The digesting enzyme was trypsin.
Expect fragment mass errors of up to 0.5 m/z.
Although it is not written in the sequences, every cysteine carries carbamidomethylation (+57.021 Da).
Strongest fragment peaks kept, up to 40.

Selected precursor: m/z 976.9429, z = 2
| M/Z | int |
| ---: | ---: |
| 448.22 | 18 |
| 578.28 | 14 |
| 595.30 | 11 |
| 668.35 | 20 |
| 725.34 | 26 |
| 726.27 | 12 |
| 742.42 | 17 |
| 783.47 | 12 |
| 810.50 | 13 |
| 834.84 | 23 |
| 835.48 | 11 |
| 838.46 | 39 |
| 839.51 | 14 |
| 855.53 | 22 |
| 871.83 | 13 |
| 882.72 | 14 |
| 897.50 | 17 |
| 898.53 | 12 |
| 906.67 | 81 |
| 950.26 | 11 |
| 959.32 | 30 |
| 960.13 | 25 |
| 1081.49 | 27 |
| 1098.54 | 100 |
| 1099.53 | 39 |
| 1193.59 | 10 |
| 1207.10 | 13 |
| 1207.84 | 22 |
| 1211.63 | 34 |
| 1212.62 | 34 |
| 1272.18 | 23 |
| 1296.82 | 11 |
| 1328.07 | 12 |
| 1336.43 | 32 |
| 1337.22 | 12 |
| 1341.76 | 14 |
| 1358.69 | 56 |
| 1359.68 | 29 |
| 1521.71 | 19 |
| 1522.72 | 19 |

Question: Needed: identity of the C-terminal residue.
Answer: R, arginine.

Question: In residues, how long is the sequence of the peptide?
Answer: The peptide is 17 residues long.

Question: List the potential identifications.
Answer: GNIFYFINSNDGYDASR (99%)

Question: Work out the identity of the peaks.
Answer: 448.22 y4, 578.28 b5-NH3, 595.30 b5, 668.35 y6, 725.34 b6-NH3, 726.27 b6-NH3 isotope, 742.42 b6, 783.47 y7, 838.46 b7-NH3, 839.51 b7-NH3 isotope, 855.53 b7, 882.72 y15-H2O++, 897.50 y8, 898.53 y8 isotope, 1081.49 y10-NH3, 1098.54 y10, 1099.53 y10 isotope, 1193.59 y11-H2O, 1211.63 y11, 1358.69 y12, 1359.68 y12 isotope, 1521.71 y13, 1522.72 y13 isotope

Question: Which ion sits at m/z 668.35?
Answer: What appears at m/z 668.35 is y6, namely the last 6 residues (GYDASR), charge 1+.

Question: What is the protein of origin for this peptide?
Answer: UPF0354 protein NWMN_1636 (NWMN_1636, A6QHS6), residues 167 to 183.